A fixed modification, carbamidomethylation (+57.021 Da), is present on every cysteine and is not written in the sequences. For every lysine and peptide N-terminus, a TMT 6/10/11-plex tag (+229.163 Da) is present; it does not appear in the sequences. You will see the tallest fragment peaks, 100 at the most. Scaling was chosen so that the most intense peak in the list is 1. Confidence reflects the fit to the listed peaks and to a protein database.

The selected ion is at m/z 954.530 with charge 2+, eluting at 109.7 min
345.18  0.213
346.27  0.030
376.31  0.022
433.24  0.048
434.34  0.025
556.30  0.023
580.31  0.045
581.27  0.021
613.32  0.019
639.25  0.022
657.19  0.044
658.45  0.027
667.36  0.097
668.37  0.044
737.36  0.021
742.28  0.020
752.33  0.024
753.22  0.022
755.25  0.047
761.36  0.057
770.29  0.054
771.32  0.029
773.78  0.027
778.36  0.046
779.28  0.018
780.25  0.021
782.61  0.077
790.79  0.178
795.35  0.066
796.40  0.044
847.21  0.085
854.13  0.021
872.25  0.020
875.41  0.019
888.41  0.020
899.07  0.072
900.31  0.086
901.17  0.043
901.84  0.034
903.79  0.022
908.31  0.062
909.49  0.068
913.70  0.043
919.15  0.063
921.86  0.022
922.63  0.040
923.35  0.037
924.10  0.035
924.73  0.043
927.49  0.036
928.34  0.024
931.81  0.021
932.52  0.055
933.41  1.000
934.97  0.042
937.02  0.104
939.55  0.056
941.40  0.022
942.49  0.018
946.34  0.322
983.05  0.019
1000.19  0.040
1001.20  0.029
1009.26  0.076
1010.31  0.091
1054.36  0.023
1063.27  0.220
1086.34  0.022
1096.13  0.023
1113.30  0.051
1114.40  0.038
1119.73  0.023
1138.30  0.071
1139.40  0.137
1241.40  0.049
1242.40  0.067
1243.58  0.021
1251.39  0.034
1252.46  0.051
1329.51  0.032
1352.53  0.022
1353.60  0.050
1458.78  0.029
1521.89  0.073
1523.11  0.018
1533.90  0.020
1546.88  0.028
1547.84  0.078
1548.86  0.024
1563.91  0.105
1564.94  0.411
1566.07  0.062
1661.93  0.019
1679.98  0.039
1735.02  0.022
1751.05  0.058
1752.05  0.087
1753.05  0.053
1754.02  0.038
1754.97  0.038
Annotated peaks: [(345.18, "b1"), (376.31, "y1"), (433.24, "y2"), (556.30, "b3"), (580.31, "y3"), (581.27, "y3 isotope"), (639.25, "b4-H2O"), (657.19, "b4"), (667.36, "y4"), (668.37, "y4 isotope"), (742.28, "a5"), (752.33, "b5-H2O"), (770.29, "b5"), (771.32, "b5 isotope"), (778.36, "y5-NH3"), (779.28, "y5-NH3 isotope"), (795.35, "y5"), (796.40, "y5 isotope"), (908.31, "y6"), (946.34, "parent-NH3²⁺"), (1241.40, "b9"), (1352.53, "y10"), (1563.91, "y12")]
Sequence: DPNTIETLQSFGK
Assignment confidence: 0.99
Next best: nothing close
Modifications: only the fixed ones | Molecular formula: C79[13C]8H140N18[15N]2O27 | Theoretical neutral mass: 1907.0406 Da | Matched intensity: 23% | Bond coverage: 10 of 12 | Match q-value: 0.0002 | Taxon: Homo sapiens | Observed mass: 1907.045 Da | Stretches of unproven order: P2-N3, E6-T7

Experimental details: Organism(s): Homo sapiens. Conditions of this sample: run type: fraction series; material: hiPSC-derived pancreatic endocrine cells and adult pancreatic islets (mixed in TMT pool); extract: basic pH reversed-phase peptide fraction. The peptides result from digestion with trypsin. Instrument: Orbitrap Fusion (fragmentation by CID). Fragment tolerance: 0.5 m/z.